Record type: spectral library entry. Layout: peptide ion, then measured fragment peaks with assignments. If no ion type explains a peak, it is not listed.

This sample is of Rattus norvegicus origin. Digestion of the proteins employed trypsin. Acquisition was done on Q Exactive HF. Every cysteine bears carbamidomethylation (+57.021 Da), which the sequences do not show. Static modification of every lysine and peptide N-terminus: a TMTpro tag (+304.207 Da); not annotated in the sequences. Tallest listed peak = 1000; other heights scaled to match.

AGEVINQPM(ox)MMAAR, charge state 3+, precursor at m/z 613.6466
175.119	157 <y1>;
228.134	56 <internal IN>;
243.109	52 <internal NQ>;
245.095	44 <internal PM(ox)>;
305.214	96 <tag ion>;
317.193	59 <y3>;
376.252	146 <b1>;
433.273	66 <b2>;
448.234	74 <y4>;
534.321	76 <a3>;
562.316	804 <b3>;
579.275	190 <y5>;
633.390	142 <a4>;
643.373	45 <b4-H2O>;
661.384	1000 <b4>;
662.312	124 <y6-CH4SO>;
726.310	84 <y6>;
732.341	51 <y13++>;
746.476	38 <a5>;
759.364	925 <y7-CH4SO>;
774.469	280 <b5>;
823.362	461 <y7>;
887.422	83 <y8-CH4SO>;
888.511	118 <b6>;
951.421	40 <y8>;
999.543	58 <b7-NH3>;
1001.466	191 <y9-CH4SO>;
1016.570	61 <b7>;
1065.465	49 <y9>
How sure: highly likely

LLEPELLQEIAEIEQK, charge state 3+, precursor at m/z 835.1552
201.087	42 <internal AE>;
215.139	49 <internal LE-CO>;
227.103	97 <internal EP>;
230.113	34 <internal QE-CO>;
240.098	40 <internal QE-H2O>;
242.150	96 <internal LQ>;
243.134	46 <internal LE>;
258.108	188 <internal QE>;
305.214	75 <tag ion>;
314.171	38 <internal EIA>;
340.187	64 <internal LEP>;
371.193	117 <internal LQE>;
418.299	83 <b1>;
451.320	391 <y1>;
531.383	97 <b2>;
562.352	87 <y2-NH3>;
579.379	252 <y2>;
581.329	39 <internal PELLQ>;
660.425	671 <b3>;
690.411	97 <y3-H2O>;
708.421	415 <y3>;
710.372	45 <internal PELLQE>;
757.477	35 <b4>;
821.505	218 <y4>;
868.510	30 <b5-H2O>;
886.520	872 <b5>;
932.535	47 <y5-H2O>;
950.548	157 <y5>;
971.610	40 <a6>;
981.594	57 <b6-H2O>;
999.605	1000 <b6>;
1021.585	219 <y6>;
1094.679	30 <b7-H2O>;
1112.689	677 <b7>;
1134.670	66 <y7>;
1240.748	102 <b8>;
1263.713	38 <y8>;
1351.780	34 <b9-H2O>;
1369.791	446 <b9>
How sure: almost certain

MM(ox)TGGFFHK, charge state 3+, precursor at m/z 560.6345
110.071	804 <immonium H>;
120.081	1000 <immonium F>;
257.140	48 <internal FH-CO>;
285.135	61 <internal FH>;
294.693	384 <y2++>;
305.214	197 <tag ion>;
436.255	89 <b1>;
451.320	811 <y1>;
519.291	49 <b2-CH4SO>;
583.290	58 <b2>;
588.379	460 <y2>;
677.361	50 <b4-CH4SO>;
723.349	52 <b4-H2O>;
734.383	348 <b5-CH4SO>;
735.448	249 <y3>;
798.381	314 <b5>;
881.451	302 <b6-CH4SO>;
917.454	96 <a6>;
939.538	53 <y5>;
945.449	162 <b6>;
996.560	60 <y6>;
1028.521	195 <b7-CH4SO>;
1092.519	69 <b7>;
1097.607	79 <y7>;
1180.645	47 <y8-CH4SO>;
1679.884	44 <precursor>
How sure: highly likely

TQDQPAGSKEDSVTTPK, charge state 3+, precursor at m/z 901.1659
305.214	124 <tag ion>;
406.262	138 <b1>;
451.319	107 <y1>;
534.321	83 <b2>;
548.372	1000 <y2>;
649.348	596 <b3>;
649.418	229 <y3>;
749.412	75 <a4>;
750.467	303 <y4>;
777.405	483 <b4>;
849.536	71 <y5>;
936.568	271 <y6>;
945.495	106 <b6>;
1002.514	72 <b7>;
1051.597	72 <y7>;
1180.638	65 <y8>;
1521.850	102 <b9>;
1650.893	104 <b10>;
1699.968	53 <y10>;
1756.991	153 <y11>;
1765.920	450 <b11>;
1852.953	224 <b12>;
1925.084	384 <y13>;
1934.011	57 <b13-H2O>;
1952.020	210 <b13>;
2035.113	209 <y14-H2O>
How sure: almost certain